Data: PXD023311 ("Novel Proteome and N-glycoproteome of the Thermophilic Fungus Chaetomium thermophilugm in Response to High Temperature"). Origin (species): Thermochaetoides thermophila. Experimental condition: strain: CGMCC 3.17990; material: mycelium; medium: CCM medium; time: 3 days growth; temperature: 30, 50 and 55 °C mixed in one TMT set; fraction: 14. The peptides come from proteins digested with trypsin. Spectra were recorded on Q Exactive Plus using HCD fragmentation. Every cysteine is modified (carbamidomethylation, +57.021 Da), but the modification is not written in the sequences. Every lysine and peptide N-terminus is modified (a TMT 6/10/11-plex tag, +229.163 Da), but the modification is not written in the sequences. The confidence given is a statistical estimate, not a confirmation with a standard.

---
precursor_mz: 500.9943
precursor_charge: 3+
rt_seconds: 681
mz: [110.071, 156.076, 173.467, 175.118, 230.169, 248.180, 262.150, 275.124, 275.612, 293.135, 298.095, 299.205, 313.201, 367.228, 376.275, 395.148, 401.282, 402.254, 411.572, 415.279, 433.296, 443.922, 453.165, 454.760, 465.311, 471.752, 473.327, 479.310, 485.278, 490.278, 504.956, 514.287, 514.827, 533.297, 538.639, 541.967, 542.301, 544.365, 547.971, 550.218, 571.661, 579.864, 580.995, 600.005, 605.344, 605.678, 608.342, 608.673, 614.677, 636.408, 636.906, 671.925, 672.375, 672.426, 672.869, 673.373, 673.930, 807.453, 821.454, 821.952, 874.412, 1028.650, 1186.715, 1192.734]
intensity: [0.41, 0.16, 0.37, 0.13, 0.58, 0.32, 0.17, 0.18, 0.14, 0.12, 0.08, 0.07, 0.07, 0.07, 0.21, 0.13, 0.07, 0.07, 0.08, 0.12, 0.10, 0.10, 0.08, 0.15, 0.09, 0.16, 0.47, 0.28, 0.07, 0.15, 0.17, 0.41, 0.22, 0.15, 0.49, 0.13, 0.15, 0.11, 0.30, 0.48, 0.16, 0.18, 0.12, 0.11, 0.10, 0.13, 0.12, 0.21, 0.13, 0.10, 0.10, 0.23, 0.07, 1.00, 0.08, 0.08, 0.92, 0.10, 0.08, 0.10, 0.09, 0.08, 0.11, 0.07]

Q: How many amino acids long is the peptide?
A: Residues: 7.

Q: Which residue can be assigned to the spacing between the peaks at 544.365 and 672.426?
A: For a gap of 128.061, the match is glutamine (Q), with residue mass 128.059.

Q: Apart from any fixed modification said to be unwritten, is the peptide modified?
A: No modifications to list.

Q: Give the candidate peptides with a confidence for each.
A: IKEQAPK
Conf.: secure

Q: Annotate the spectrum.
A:
- y1+ +K, 376.28
- y2+ +P, 473.33
- y3+ +A, 544.37
- y4+ +Q, 672.43
- y6++ +KE, 579.86
- b3++ +IKE, 415.28
- b4++ +Q, 479.31
- b5+ +A, 1028.65
- b5++, 514.83
- tag ion, 230.17

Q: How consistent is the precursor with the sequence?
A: Computed m/z 500.9954, giving -2.2 ppm error.